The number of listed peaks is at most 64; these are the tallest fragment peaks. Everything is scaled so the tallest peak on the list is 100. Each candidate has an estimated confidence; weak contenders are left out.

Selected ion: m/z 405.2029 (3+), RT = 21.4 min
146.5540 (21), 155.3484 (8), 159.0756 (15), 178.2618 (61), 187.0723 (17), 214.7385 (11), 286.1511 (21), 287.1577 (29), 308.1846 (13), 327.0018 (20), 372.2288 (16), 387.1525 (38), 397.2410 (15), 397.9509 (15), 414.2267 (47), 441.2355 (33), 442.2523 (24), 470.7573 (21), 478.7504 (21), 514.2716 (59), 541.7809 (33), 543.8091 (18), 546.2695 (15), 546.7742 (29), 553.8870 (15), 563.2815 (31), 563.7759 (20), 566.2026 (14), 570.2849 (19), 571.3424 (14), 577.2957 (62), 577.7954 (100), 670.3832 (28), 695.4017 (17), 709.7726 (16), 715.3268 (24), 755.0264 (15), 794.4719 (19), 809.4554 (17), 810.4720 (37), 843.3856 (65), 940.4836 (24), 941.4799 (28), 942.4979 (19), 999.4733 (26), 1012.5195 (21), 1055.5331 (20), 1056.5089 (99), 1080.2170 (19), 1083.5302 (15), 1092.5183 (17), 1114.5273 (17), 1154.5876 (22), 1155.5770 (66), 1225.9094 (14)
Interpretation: DAAEPDVQRGR - very strong, 99%
Precursor error: +1.8 ppm | Backbone bonds with an ion: 9 of 10 | Protein match: Gasdermin-D (GSDMD, P57764) | Location: 68-78 | Taxon: Homo sapiens | Measured neutral mass: 1212.587 Da
Peak identities:
146.5540 21 none
155.3484 8 none
159.0756 15 a2
178.2618 61 none
187.0723 17 b2
214.7385 11 none
286.1511 21 none
287.1577 29 none
308.1846 13 y5^2
327.0018 20 none
372.2288 16 z3
387.1525 38 b4
397.2410 15 none
397.9509 15 none
414.2267 47 y7^2
441.2355 33 none
442.2523 24 none
470.7573 21 none
478.7504 21 y8^2
514.2716 59 y9^2
541.7809 33 z10^2
543.8091 18 none
546.2695 15 none
546.7742 29 none
553.8870 15 none
563.2815 31 none
563.7759 20 none
566.2026 14 none
570.2849 19 none
571.3424 14 none
577.2957 62 none
577.7954 100 none
670.3832 28 none
695.4017 17 none
709.7726 16 none
715.3268 24 c7
755.0264 15 none
794.4719 19 none
809.4554 17 none
810.4720 37 none
843.3856 65 c8
940.4836 24 z8
941.4799 28 z8+H
942.4979 19 none
999.4733 26 c9
1012.5195 21 z9+H
1055.5331 20 none
1056.5089 99 c10
1080.2170 19 none
1083.5302 15 none
1092.5183 17 none
1114.5273 17 none
1154.5876 22 none
1155.5770 66 none
1225.9094 14 none

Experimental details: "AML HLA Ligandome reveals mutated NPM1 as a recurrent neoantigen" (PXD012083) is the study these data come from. The sample originates from Homo sapiens. Experimental condition: clinical group: acute myeloid leukemia; extract: HLA-bound peptides (immunoprecipitation). Protease: none. Fragmentation was carried out by EThcD.